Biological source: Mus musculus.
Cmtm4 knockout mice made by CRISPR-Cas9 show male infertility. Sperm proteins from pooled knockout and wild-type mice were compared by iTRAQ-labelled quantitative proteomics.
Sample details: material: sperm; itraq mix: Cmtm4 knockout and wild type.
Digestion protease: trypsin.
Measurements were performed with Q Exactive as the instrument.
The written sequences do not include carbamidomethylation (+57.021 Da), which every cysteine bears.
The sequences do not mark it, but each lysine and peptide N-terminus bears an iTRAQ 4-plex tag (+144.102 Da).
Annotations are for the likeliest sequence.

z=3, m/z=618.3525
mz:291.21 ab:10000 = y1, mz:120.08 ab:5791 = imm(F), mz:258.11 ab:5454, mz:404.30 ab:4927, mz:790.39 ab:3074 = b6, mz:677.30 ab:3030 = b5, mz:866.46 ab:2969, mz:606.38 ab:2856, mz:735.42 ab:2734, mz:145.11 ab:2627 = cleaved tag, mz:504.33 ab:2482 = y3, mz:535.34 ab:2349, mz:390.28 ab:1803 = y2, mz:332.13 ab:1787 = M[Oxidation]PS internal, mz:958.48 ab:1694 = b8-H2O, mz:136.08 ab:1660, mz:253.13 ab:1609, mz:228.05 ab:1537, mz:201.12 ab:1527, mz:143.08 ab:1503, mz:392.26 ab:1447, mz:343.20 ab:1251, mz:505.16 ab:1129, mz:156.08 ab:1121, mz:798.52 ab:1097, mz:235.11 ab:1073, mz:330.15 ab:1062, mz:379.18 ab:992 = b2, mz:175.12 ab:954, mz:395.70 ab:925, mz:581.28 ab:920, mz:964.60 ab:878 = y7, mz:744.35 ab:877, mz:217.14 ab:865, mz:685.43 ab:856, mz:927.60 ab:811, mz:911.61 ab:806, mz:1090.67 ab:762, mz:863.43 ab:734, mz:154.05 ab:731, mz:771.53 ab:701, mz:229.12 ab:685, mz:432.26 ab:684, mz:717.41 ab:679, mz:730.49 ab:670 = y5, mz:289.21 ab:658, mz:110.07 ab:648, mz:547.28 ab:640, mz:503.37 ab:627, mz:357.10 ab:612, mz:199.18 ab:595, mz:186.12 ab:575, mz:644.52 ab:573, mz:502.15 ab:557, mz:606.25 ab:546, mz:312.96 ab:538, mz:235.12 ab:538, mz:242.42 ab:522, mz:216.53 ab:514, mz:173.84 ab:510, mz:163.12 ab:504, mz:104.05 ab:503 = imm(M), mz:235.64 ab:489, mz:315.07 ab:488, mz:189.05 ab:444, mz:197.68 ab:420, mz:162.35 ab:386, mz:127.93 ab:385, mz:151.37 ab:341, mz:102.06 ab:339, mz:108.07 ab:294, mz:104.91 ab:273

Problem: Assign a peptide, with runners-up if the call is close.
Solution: SM[Oxidation]PSNLVSFLLNVK
Conf.: near certain, 99%
Competing matches: none close

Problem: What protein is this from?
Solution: StAR-related lipid transfer protein 6 (Stard6, P59096), residues 187 to 200 (shared; other genes: 1).